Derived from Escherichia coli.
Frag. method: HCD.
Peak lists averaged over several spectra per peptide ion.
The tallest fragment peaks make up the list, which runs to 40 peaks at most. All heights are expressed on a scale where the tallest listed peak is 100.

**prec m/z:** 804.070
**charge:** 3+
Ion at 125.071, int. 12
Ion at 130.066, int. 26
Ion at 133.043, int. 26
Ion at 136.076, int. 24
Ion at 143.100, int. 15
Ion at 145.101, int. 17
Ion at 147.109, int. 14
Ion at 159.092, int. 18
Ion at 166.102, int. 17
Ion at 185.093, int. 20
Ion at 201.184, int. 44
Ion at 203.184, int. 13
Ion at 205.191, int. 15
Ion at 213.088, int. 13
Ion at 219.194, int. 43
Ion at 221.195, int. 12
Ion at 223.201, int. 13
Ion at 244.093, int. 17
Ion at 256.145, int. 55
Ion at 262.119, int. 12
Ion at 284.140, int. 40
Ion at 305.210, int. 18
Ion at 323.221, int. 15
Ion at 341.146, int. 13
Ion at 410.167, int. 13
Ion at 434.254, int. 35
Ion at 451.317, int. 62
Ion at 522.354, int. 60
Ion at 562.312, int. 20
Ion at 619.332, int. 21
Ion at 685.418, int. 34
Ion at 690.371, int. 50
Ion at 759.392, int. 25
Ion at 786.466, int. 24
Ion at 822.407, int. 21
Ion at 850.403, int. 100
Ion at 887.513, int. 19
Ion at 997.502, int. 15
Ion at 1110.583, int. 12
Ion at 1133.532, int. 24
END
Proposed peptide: (+304.21)-EQGAC(+57.02)PWFNETTYAK(+304.21) [secure]
Modifications: an iTRAQ 8-plex tag on the N-terminus, carbamidomethylation on C5 and an iTRAQ 8-plex tag on K15; Monoisotopic mass: 2409.1885 Da; Protein match: Ribonucleoside-diphosphate reductase 1 subunit alpha (nrdA, P00452); Taxon: Escherichia coli
Peak labels:
ion	m/z
immonium C(cam)	133.043
immonium Y	136.076
immonium W	159.092
internal NE	244.093
internal PW-28	256.145
internal FN	262.119
internal PW	284.140
intact tag	305.210
b1	434.254
y1	451.317
y2	522.354
b2	562.312
b3	619.332
y3	685.418
b4	690.371
y4	786.466
a5	822.407
b5	850.403
y5	887.513
b7	1133.532